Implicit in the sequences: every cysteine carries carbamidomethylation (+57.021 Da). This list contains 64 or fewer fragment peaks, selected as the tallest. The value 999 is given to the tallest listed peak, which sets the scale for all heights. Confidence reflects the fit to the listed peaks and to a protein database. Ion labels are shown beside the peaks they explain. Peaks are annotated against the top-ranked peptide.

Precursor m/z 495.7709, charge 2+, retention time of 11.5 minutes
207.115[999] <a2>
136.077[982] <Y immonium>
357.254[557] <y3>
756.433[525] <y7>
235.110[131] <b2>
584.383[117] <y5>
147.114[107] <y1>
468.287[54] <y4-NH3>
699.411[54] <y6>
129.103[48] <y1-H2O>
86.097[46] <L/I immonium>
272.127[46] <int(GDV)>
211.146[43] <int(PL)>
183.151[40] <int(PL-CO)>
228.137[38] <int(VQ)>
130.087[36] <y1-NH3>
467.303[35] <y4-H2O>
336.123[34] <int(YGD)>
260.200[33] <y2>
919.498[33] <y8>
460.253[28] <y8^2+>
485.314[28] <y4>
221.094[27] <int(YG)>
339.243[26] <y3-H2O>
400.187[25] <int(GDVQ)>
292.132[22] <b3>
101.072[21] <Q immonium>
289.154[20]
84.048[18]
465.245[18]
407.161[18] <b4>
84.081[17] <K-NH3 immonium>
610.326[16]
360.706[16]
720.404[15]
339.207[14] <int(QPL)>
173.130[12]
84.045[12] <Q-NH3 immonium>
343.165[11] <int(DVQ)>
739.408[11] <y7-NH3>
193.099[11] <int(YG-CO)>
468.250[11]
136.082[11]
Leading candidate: AYGDVQPLK 0.99
Formula: C45H71N11O14
Mass error: +9.1 ppm
Intensity explained: 97%
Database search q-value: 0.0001
Protein's organism: Saccharomyces cerevisiae
Order taken from the database: none

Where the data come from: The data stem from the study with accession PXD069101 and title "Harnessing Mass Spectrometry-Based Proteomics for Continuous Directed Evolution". Source species: Saccharomyces cerevisiae. Digestion enzyme: trypsin. Fragmentation mode: HCD.